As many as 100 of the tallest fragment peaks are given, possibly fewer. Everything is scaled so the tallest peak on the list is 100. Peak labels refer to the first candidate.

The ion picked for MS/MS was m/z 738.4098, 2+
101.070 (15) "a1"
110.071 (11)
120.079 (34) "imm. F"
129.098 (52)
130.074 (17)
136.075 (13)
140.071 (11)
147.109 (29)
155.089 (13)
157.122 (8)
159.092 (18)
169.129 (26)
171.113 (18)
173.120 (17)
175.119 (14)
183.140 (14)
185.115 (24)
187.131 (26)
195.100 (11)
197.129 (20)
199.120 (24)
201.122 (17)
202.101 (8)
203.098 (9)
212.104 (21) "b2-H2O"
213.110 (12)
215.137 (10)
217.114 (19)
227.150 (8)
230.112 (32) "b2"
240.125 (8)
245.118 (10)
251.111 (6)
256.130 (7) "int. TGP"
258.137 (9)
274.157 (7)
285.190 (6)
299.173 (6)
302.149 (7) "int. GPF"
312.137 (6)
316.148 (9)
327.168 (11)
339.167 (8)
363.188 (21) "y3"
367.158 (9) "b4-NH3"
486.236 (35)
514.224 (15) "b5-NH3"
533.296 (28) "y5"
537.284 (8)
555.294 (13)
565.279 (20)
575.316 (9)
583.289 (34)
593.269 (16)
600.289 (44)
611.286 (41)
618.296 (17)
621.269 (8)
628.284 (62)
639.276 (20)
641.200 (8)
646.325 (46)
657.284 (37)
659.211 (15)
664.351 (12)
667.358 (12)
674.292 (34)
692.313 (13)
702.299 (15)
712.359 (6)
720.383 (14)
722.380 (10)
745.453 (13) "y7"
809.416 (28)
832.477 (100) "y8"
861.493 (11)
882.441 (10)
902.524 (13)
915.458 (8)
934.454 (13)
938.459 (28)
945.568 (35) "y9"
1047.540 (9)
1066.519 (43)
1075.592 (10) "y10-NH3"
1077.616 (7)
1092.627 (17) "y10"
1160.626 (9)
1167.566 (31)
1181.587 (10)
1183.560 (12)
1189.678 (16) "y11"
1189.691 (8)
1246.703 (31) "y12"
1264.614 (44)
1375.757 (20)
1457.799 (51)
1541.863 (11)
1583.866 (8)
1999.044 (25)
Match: QTGPFISVLGLSEK
Certainty: very high, 99%
Modifications: none
Calculated monoisotopic mass: 1474.8031 Da
Explained intensity: 22%
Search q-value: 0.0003
Neutral mass: 1474.805 Da
Order not fixed by the main ion series: Q1-T2, V8-L9, G10-L11, S12-K14

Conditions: Enzyme: trypsin.